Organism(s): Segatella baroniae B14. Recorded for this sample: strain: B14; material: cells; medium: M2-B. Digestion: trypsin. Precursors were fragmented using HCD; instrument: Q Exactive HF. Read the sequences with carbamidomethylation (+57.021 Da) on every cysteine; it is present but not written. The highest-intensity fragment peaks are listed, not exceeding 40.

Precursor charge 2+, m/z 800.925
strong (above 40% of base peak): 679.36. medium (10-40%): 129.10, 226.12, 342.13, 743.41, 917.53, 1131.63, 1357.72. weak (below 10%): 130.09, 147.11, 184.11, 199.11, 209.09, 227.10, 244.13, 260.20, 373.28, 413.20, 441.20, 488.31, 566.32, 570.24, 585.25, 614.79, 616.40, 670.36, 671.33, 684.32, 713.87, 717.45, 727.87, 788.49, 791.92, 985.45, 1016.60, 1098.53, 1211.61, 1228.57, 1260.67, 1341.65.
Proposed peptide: DKPEDVEATKDLIK
Assignment confidence: very high, 99%
Close rivals: none
Cleavages seen: 13 of 13; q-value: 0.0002; Protein: TPR domain protein (PBR_1107, D8E017); Location: 33-46; Species: Segatella baroniae; Precursor neutral mass: 1599.835 Da; Residues the ladder does not order: none
Ions assigned:
129.10  y1-H2O
130.09  y1-NH3
147.11  y1
226.12  b2-H2O
227.10  b2-NH3
244.13  b2
260.20  y2
342.13  PED internal
373.28  y3
441.20  PEDV internal
488.31  y4
566.32  y10++
570.24  PEDVE internal
585.25  b5
614.79  b11++
616.40  y5
670.36  y12-H2O++
671.33  b12++
679.36  y12++
684.32  b6
717.45  y6
727.87  b13++
743.41  y13++
788.49  y7
791.92  parent-H2O++
917.53  y8
985.45  b9
1016.60  y9
1131.63  y10
1228.57  b11
1260.67  y11
1341.65  b12
1357.72  y12